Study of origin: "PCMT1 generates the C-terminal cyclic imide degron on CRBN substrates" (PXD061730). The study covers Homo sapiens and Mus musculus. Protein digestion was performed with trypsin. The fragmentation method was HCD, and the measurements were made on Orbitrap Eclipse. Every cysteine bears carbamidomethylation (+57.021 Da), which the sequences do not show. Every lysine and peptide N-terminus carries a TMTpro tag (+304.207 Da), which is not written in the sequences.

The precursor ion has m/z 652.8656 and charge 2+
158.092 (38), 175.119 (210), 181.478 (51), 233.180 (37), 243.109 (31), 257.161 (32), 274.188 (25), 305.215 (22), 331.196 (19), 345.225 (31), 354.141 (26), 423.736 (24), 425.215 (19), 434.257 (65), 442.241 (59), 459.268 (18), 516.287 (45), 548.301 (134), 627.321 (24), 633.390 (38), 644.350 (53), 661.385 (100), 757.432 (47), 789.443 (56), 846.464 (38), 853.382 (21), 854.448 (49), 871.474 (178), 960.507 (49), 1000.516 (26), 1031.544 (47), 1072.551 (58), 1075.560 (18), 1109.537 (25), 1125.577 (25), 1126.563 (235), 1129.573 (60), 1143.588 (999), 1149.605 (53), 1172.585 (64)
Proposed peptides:
* ENLQGNAVR 99%
Calculated mass: 1303.7169 Da
Precursor mass error: -0.2 ppm
Share of listed intensity explained: 44%
Residues whose order the peaks leave open: none
Identified fragments: 175.119 y1+; 274.188 y2+; 345.225 y3+; 459.268 y4+; 516.287 y5+; 644.350 y6+; 757.432 y7+; 871.474 y8+; 434.257 b1+; 548.301 b2+; 661.385 b3+; 789.443 b4+; 846.464 b5+; 960.507 b6+; 1031.544 b7+; 158.092 y1-NH3+; 257.161 y2-NH3+; 442.241 y4-NH3+; 627.321 y6-NH3+; 854.448 y8-NH3+; 633.390 a3+; 243.109 internal GNA; 305.215 intact tag